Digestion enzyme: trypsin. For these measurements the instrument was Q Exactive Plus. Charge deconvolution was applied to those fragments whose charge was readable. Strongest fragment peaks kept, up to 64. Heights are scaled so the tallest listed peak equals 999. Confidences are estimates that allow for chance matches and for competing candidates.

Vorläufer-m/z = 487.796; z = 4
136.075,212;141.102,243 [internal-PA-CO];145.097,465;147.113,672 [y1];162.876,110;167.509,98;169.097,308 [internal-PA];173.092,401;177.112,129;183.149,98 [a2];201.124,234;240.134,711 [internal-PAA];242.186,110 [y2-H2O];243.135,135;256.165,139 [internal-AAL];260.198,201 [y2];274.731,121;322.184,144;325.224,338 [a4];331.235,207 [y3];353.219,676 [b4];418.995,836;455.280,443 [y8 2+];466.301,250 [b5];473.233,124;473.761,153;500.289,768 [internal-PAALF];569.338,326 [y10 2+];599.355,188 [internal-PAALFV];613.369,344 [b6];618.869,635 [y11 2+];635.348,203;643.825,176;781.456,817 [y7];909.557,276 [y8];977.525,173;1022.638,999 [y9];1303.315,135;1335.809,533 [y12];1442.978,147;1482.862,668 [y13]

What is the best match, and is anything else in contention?
LPAALFVVDIKAEHIAIK
Estimated probability: 99%